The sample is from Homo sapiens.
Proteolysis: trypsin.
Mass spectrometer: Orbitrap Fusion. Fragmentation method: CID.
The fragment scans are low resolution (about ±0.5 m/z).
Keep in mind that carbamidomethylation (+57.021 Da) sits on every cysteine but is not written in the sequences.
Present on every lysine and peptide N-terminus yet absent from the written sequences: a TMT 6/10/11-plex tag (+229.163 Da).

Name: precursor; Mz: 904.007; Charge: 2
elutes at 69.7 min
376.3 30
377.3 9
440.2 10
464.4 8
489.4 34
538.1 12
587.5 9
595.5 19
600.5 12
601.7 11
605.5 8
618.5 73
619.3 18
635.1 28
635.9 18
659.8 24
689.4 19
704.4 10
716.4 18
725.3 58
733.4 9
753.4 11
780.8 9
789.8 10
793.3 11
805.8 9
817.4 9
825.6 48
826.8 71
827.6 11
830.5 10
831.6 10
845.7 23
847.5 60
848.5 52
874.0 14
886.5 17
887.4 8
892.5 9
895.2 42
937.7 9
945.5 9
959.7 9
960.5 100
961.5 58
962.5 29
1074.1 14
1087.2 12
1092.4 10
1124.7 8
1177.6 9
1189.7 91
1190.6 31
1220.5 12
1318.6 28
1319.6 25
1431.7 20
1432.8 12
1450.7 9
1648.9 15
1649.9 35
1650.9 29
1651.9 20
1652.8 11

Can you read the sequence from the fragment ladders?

For the precursor at m/z 904.007 in charge state 2+, the neutral mass is 1805.999 Da.

The y ions, taken from the C-terminus, build up from water plus a proton (19.018):
y1 376.3: +357.3 = K(+229.16)
y2 489.4: +113.1 = L/I
y3 618.5: +129.1 = E
y4 733.4: +114.9 = D
y5 847.5: +114.1 = N
y6 962.5: +115.0 = D
y8 1220.5: +258.0 = a mass that would fit E + E
How far from the last y ion to MH+? 586.5 = K(+229.16) with the terminal +229.16

b fragments, read from the N-terminus, starting with one proton (1.007):
b1 587.5: +586.5 = K(+229.16) with the terminal +229.16
b2 716.4: +128.9 = E
b4 960.5: +244.1 = maybe D + E, or F + P, or L/I + M, or M(+15.99) + P; order not shown
b6 1189.7: +229.2 = maybe D + N, or Q + T; order not shown
b7 1318.6: +128.9 = E
b8 1431.7: +113.1 = L/I
Delta mass, final b ion to full peptide (MH+ minus water): 357.3 = K(+229.16)

Given the precursor mass, the b ion at 716.4 and the y ion at 962.5 break bonds that are 129.1 apart: E

Record: peptide KEEDNDEIK, matched; mass 1805.998 Da, calculated. Telling L from I takes more than these masses.

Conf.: very high
Ion assignments: 960.5 (b4) | 1189.7 (b6) | 618.5 (y3) | 847.5 (y5) | 961.5 (b4 M+1) | 895.2 (precursor-H2O(2+)) | 489.4 (y2) | 1190.6 (b6 M+1) | 376.3 (y1) | 962.5 (y6) | 1318.6 (b7) | 1319.6 (b7 M+1) | 659.8 (b7(2+)) | 1431.7 (b8) | 595.5 (b6(2+)) | 619.3 (y3 M+1) | 716.4 (b2) | 600.5 (y3-H2O) | 1220.5 (y8) | 1432.8 (b8 M+1) | 733.4 (y4) | 587.5 (b1) | 377.3 (y1 M+1) | 945.5 (y6-NH3)